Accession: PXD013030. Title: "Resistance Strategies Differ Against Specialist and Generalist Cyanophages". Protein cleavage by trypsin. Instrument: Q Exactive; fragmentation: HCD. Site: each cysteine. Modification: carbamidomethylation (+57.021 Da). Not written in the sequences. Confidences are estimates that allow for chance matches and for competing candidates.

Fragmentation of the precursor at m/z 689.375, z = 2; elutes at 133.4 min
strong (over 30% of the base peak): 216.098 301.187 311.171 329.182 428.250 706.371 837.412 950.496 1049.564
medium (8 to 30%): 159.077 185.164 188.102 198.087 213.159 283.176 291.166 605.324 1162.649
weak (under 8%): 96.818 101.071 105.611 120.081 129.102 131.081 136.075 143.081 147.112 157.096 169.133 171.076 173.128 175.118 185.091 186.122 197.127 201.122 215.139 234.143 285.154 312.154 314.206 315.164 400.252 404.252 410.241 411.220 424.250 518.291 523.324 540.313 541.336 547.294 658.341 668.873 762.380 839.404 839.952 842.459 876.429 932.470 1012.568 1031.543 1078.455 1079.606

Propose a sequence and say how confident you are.
NTLVIMTSNIGSK
Certainty: 99%

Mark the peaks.
129.102	y1-H2O
147.112	y1
185.164	int(LV-CO)
188.102	a2
197.127	int(TL-H2O)
198.087	b2-H2O
213.159	int(LV)
215.139	int(TL)
216.098	b2
234.143	y2
285.154	int(NIG)
291.166	y3
301.187	a3
311.171	b3-H2O
312.154	b3-NH3
314.206	int(TLV)
315.164	int(SNI)
329.182	b3
400.252	a4
404.252	y4
410.241	b4-H2O
411.220	b4-NH3
428.250	b4
518.291	y5
523.324	b5-H2O
541.336	b5
605.324	y6
706.371	y7
837.412	y8
950.496	y9
1049.564	y10
1162.649	y11

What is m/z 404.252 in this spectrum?
m/z 404.252: y4, the last 4 residues (IGSK), charge 1+.

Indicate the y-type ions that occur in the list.
y1, y2, y3, y4, y5, y6, y7, y8, y9, y10 and y11.

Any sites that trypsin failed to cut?
None were missed.